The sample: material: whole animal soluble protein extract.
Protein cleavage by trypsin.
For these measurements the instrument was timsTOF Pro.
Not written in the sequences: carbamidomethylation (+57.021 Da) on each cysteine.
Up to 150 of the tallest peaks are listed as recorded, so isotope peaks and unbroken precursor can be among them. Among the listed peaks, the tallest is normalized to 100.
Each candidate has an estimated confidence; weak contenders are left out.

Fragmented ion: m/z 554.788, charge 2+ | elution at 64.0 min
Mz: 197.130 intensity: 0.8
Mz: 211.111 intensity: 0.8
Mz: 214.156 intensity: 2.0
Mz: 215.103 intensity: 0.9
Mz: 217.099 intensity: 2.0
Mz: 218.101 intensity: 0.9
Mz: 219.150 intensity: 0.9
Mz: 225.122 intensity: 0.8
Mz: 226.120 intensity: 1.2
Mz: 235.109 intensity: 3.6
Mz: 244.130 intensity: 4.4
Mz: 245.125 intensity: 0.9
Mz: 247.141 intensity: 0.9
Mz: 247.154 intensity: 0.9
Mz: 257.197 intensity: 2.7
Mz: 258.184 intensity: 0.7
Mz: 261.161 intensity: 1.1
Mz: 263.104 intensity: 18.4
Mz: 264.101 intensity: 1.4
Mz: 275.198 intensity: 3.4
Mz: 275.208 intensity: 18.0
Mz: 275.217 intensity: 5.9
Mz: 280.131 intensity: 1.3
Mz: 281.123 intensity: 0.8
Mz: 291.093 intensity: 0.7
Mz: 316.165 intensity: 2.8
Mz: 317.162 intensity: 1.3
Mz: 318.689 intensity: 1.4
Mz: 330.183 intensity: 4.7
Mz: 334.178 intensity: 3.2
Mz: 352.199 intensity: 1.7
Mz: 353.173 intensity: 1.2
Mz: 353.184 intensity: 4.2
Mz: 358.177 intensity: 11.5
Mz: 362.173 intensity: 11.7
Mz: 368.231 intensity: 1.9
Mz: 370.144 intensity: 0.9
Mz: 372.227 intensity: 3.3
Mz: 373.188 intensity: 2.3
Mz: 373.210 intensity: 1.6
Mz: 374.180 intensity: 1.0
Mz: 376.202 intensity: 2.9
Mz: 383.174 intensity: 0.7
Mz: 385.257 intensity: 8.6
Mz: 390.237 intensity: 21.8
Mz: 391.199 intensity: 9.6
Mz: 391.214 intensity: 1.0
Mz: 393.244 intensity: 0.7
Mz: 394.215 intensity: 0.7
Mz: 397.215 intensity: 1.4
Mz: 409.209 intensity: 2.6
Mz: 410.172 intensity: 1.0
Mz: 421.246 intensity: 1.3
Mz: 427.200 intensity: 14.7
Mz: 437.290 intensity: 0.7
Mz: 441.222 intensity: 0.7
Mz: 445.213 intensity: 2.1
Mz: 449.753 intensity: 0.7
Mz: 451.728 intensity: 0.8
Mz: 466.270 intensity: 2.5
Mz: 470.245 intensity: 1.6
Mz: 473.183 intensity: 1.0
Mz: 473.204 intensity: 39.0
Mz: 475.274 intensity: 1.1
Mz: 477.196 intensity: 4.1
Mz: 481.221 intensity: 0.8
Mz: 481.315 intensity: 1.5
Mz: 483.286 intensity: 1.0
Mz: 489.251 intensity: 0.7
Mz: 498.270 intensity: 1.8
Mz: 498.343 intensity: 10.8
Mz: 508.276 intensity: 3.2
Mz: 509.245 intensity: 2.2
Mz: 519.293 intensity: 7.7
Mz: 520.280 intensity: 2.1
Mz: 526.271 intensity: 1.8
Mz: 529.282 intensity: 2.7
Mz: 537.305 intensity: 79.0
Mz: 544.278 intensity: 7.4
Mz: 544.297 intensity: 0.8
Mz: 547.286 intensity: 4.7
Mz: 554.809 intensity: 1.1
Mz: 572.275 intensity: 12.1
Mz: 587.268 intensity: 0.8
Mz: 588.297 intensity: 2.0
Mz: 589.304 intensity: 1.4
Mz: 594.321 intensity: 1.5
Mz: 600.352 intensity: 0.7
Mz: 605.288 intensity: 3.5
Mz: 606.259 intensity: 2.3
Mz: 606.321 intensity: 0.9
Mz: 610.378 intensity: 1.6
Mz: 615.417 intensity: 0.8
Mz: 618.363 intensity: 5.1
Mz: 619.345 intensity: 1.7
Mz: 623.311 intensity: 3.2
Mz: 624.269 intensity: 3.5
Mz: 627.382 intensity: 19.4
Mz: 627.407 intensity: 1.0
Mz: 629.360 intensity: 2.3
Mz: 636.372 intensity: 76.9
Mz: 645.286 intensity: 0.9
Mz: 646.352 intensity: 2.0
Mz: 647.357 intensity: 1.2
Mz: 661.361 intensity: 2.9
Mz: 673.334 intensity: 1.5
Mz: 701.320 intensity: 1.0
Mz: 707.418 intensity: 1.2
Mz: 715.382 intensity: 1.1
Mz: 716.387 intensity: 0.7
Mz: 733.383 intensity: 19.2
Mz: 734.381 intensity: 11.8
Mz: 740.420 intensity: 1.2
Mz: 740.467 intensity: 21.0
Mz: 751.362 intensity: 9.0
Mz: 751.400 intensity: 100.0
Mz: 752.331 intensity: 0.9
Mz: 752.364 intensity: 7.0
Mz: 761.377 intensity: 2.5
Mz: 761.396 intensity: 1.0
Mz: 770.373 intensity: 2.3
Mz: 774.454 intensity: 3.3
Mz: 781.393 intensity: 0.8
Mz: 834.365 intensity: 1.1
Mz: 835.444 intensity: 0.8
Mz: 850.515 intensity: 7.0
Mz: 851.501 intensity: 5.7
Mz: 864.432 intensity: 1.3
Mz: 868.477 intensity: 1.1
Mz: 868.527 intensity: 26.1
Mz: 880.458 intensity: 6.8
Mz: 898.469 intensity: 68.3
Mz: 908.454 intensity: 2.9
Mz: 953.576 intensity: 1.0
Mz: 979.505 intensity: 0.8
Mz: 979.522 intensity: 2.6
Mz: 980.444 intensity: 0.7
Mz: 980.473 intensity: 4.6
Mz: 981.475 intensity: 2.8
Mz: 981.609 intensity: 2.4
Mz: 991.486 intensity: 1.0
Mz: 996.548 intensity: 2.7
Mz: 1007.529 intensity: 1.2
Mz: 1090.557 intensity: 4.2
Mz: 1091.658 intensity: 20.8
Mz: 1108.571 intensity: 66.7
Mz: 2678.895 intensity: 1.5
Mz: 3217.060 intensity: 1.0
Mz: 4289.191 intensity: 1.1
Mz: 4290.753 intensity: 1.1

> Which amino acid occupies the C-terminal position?
Lysine, symbol K.

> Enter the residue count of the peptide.
Residue count: 9.

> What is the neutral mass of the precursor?
It is 1107.561 Da, since (m/z − 1.00728) × 2 gives that value.

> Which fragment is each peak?
211.111 (b2) | 215.103 (internal DV) | 235.109 (internal FD-CO) | 244.130 (internal DK) | 257.197 (y2-H2O) | 258.184 (y2-NH3) | 263.104 (internal FD) | 275.208 (y2) | 318.689 (y5++) | 330.183 (a3) | 358.177 (b3) | 362.173 (internal VFD) | 372.227 (y3-H2O) | 373.210 (y3-NH3) | 376.202 (y6++) | 390.237 (y3) | 391.199 (internal FDK) | 441.222 (y7-NH3++) | 473.204 (b4) | 477.196 (internal DVFD) | 519.293 (y4-H2O) | 520.280 (y4-NH3) | 537.305 (y4) | 544.278 (a5) | 572.275 (b5) | 618.363 (y5-H2O) | 619.345 (y5-NH3) | 636.372 (y5) | 733.383 (y6-H2O) | 734.381 (y6-H2O iso1) | 751.400 (y6) | 834.365 (b7) | 880.458 (y7-H2O) | 898.469 (y7) | 979.522 (y8-H2O) | 1108.571 (parent)

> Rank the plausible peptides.
(-17.03)-QVFDVFDKK
Chance of being right: 99%
Other contenders: none in contention
Likely co-fragmented peptide: QIQLEIPLR (2+, m/z 555.34): 385.257 (y3) | 498.343 (y4) | 627.382 (y5) | 740.467 (y6) | 868.527 (y7) | 981.609 (y8)